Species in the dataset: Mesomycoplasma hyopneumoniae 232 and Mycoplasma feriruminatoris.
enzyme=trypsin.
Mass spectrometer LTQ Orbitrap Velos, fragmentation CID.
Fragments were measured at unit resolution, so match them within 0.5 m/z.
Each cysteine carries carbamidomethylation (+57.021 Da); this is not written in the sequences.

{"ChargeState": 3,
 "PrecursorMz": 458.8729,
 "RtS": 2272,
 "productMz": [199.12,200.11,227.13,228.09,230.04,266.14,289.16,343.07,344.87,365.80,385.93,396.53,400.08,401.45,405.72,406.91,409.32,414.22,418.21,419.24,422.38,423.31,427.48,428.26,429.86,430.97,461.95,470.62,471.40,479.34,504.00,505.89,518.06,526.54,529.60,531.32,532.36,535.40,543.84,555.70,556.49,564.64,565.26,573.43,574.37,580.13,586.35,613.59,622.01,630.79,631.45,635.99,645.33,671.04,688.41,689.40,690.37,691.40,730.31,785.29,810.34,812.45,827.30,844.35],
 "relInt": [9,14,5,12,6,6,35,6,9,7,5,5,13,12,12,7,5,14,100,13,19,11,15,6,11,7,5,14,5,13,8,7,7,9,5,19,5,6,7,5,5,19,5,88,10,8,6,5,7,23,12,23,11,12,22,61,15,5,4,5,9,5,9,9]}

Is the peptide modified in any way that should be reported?
Negative.

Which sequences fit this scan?
#1 NDSHFENLENR 99%

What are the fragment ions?
289.16 y2, 418.21 y3, 531.32 y4, 645.33 y5, 573.43 y9²⁺, 630.79 y10²⁺, 230.04 b2, 730.31 b6, 365.80 b6²⁺, 844.35 b7, 479.34 b8²⁺, 543.84 b9²⁺, 419.24 y3 13C, 532.36 y4 13C

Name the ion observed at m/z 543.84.
Ion b9²⁺ is the peak at m/z 543.84: the first 9 residues (NDSHFENLE), charge 2+.